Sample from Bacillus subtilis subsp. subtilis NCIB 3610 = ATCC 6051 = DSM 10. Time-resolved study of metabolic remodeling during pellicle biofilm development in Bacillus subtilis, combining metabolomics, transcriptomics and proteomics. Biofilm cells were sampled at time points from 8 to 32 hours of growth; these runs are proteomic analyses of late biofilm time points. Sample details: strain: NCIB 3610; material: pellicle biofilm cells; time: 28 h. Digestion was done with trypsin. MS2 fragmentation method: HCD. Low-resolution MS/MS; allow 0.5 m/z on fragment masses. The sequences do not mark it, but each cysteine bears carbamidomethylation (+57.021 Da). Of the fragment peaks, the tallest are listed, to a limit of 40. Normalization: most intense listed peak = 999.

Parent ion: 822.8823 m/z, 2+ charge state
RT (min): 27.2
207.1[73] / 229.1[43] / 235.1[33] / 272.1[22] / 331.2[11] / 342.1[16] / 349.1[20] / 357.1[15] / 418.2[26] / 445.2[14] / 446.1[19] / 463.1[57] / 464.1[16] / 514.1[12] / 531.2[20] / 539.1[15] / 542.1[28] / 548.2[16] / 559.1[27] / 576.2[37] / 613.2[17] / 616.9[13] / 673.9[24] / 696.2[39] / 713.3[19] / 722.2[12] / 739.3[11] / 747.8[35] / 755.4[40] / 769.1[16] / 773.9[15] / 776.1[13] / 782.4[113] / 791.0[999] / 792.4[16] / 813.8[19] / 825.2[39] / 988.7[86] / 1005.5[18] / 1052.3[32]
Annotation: b2 +SF at 235.1, b4 +NN at 463.1, b5 +I at 576.2, b6 +Y at 739.3, y4-NH3 at 542.1, y8-NH3 at 1052.3, a2 at 207.1, b4 M+1 at 464.1
Top hit: SFNNIYEM[Oxidation]ANNRR
Estimated confidence: very likely, 90%
Elemental formula: C68H105N23O23S
Theoretical neutral mass: 1643.7474 Da
Precursor error: +1.6 ppm
Explained intensity: 14%
Bond coverage: 4 of 12
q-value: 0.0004
Protein: Cryptic catabolic NAD-specific glutamate dehydrogenase GudB (gudB, P50735)
Measured neutral mass: 1643.750 Da
Residues the ladder does not order: S1-F2, E7-R13